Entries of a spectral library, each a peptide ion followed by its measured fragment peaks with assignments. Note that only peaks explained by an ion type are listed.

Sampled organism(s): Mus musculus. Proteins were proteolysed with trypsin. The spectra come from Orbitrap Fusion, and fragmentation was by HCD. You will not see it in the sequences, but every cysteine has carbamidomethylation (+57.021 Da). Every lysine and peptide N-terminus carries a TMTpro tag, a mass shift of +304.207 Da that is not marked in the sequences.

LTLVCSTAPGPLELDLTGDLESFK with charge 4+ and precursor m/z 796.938
120.08 11 immonium F
243.13 9 internal-LE
340.19 6 internal-PLE
418.30 12 b1
451.32 60 y1
494.26 13 internal-PGPLE
519.35 20 b2
568.30 8 internal-PLELD
598.39 22 y2
607.35 8 internal-PGPLEL
632.43 61 b3
685.42 41 y3
731.50 100 b4
814.47 19 y4
891.53 13 b5
927.55 8 y5
1018.05 13 y16 2+
1018.56 18 y16 2+ M+1
1061.60 10 b7-H2O
1099.60 10 y7
1132.64 12 b8-H2O
1150.65 12 b8
1313.73 10 y9
Match confidence: almost certain

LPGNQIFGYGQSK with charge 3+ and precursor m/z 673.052
120.08 17 immonium F
136.08 38 immonium Y
269.12 18 internal-PGN
305.22 16 intact tag
390.30 18 a1
397.18 18 internal-PGNQ
418.30 100 b1
451.32 62 y1
538.35 42 y2
572.37 17 b3
666.41 15 y3
686.42 21 b4
723.43 37 y4
814.48 61 b5
927.56 15 b6
943.52 17 y6
1090.59 16 y7
Match confidence: almost certain

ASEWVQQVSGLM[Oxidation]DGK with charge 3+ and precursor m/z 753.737
101.07 15 immonium Q
159.09 22 immonium W
228.13 13 internal-VQ
257.12 13 internal-QQ
376.25 13 b1
385.71 9 y4 2+
451.32 30 y1
508.34 44 y2
592.33 54 b3
623.37 32 y3
706.41 15 y4-CH4SO
750.41 15 a4
770.41 18 y4
778.41 100 b4
849.48 9 a5
876.51 10 y6-CH4SO
877.48 66 b5
940.51 9 y6
963.55 25 y7-CH4SO
1005.54 28 b6
1027.54 15 y7
1133.59 11 b7
Match confidence: almost certain